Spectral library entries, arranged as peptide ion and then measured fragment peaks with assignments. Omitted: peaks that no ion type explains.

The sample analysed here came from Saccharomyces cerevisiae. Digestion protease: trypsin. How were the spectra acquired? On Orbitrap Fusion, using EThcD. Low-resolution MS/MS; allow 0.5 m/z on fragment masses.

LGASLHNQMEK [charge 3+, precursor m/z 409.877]
346.3 33 c4
391.2 30 z3
459.3 23 c5
550.0 41 z10^2 or c10^2
633.3 100 z5
710.4 28 c7
770.3 14 z6
838.3 35 c8
883.4 18 z7
969.5 16 c9
970.4 25 z8
1098.5 35 c10 or z10
Match probability: 0.99

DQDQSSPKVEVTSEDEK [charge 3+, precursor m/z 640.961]
331.1 21 a3
375.0 15 z3
376.2 16 c3
391.3 9 y3
591.1 11 c5 or z5
607.2 8 y5
631.0 10 y11^2
692.3 18 z6
775.3 9 c7
791.2 36 z7
831.4 41 z15^2
839.4 7 y15^2
886.3 15 b8
888.4 13 b16^2
896.3 87 c16^2
903.4 36 c8
920.4 100 z8
1002.5 61 c9
1019.5 31 z9
1035.5 7 y9
1131.5 19 c10
Match probability: 0.99

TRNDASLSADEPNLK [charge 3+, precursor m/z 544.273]
244.1 16 z2
260.3 14 y2
275.1 57 c2
358.2 12 z3
389.1 60 c3
504.2 17 c4
575.3 21 c5
584.3 65 z5
662.3 57 c6
715.3 20 y6
757.5 44 z14^2
770.4 56 z7
786.4 100 y7
857.4 16 z8
862.3 55 c8
873.4 14 y8
933.5 23 c9
970.4 47 z9
1048.5 93 c10
1057.4 18 z10
Match probability: 0.99

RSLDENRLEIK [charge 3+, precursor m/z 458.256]
174.1 14 c1
261.1 45 c2
373.2 39 z3
374.3 41 c3
443.2 22 z7^2
486.2 30 z4
489.3 23 c4
618.3 72 c5
622.8 100 c10^2
642.3 41 z5
732.3 18 c6
885.4 49 z7
888.4 64 c7
1000.6 35 z8
1001.5 73 c8
1113.5 19 z9 or b9
1129.7 13 y9
Match probability: 0.99

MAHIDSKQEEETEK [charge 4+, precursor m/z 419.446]
357.1 22 c3
361.1 14 z3
400.9 41 c7^2
470.2 20 c4
490.2 44 z4
502.9 25 z8^2
529.5 100 c9^2
593.7 70 c10^2
619.4 77 z5
658.6 27 c11^2
660.4 30 z11^2
672.3 32 c6
729.1 19 z12^2
748.3 19 z6
764.4 23 y6 or z13^2
773.6 82 c13^2
800.4 15 c7
1057.5 14 c9
1091.5 20 z9
Match probability: 0.99

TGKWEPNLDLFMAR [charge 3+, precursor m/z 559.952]
175.0 10 y1
304.1 26 c3
490.3 100 c4 or y8^2
508.2 16 z4
524.3 8 y4
578.0 13 b10^2
621.3 37 z5
716.3 14 c6
736.3 22 z6
752.5 68 z12^2 or y6
760.5 32 y12^2
780.9 19 z13^2
849.4 26 z7
943.4 24 c8
963.4 14 z8
1058.4 33 c9
1171.5 11 c10
1189.5 25 z10
1520.7 9 c13
Match probability: 0.99